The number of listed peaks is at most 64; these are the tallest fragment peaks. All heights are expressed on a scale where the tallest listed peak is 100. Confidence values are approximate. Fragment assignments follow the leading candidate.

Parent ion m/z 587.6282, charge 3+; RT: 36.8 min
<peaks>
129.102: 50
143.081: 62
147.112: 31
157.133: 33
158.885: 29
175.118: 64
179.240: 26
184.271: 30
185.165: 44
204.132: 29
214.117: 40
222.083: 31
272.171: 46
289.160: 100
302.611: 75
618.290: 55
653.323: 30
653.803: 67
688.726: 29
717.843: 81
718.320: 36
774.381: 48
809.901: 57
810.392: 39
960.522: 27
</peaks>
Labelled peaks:
- 175.118: y1 +R
- 289.160: y2 +N
- 618.290: y10 2+
- 653.803: y11 2+ +A
- 717.843: y12 2+ +Q
- 774.381: y13 2+ +L
- 809.901: y14 2+ +A
- 143.081: b2 +AA
- 214.117: b3 +A
Interpretation: AAALQAGFLRDENDNR, probability 90%
Modifications: none
Elemental formula: C73H117N25O26
Theoretical neutral mass: 1759.8602 Da
Explained intensity: 50%
Bond coverage: 7 of 15
Source protein: Uncharacterized protein (ASPBRDRAFT_120581, A0A1L9URU5)
Protein's organism: Aspergillus brasiliensis
Observed mass: 1759.863 Da

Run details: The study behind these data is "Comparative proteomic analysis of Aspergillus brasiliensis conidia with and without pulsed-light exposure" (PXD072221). The sample analysed here came from Aspergillus brasiliensis CBS 101740. The proteins were cleaved with trypsin. Acquired on Q Exactive HF.